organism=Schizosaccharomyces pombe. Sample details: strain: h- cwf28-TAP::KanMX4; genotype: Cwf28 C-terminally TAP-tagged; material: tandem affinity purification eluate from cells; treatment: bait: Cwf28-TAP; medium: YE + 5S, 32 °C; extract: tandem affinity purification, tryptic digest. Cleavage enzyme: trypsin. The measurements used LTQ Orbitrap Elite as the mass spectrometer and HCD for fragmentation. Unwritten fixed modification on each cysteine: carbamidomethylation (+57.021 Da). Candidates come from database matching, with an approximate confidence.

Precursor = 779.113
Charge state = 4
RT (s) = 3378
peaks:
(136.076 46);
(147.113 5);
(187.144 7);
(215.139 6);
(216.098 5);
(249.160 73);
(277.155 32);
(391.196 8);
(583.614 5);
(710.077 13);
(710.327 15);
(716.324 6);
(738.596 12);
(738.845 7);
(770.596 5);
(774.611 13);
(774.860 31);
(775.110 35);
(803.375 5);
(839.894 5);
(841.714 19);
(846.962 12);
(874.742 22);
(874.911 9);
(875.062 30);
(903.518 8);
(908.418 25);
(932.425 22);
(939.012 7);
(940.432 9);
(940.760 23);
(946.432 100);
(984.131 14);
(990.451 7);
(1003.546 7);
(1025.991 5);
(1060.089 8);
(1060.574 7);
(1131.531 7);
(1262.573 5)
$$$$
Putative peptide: YLNTVDDKDSVDAYNRFPFHSYFGDK (prob. 90%)
Modified residues: none
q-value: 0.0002
Residues whose order the peaks leave open: D7-V11, A13-H20, S21-D25
Peak identities: 136.076 = imm. Y, 147.113 = y1, 216.098 = NT internal, 249.160 = a2, 277.155 = b2, 391.196 = b3, 583.614 = y14+++, 710.077 = y24++++, 710.327 = b13-NH3++, 716.324 = y6, 774.611 = precursor-H2O++++, 774.860 = precursor-NH3++++, 775.110 = precursor-NH3++++ iso1, 803.375 = y20+++, 841.714 = y21+++, 874.742 = y22+++, 874.911 = y14++, 908.418 = y23+++, 932.425 = y15++, 946.432 = y24+++, 984.131 = y25+++